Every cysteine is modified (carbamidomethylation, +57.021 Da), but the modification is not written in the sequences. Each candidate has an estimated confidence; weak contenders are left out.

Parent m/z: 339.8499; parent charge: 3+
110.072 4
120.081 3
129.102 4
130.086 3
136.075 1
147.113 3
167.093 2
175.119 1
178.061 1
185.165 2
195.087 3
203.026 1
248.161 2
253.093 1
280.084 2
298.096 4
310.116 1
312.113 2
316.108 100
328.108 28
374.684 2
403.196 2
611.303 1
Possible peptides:
1) LVGHDTFTK - 90%
PTMs: none
Elemental formula: C46H72N12O14
Bonds covered: 5 of 8
Order not shown by the fragments: L1-V2, D5-F7
Ion assignments: immonium H (110.07) | immonium F (120.08) | y1-H2O+ (129.10) | y1-NH3+ (130.09) | y1+ (147.11) | a2+ (185.17) | y2+ (248.16) | y6++ (374.68) | y7++ (403.20) | y5+ (611.30)

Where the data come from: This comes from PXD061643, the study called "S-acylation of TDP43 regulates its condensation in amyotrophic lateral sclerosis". Source species: Homo sapiens. Recorded for this sample: strain: SH-SY5Y; material: cells; genotype: TurboID-TDP43 wild type; extract: streptavidin pull-down. The digestion used trypsin. Precursors were fragmented using HCD; instrument: Q Exactive.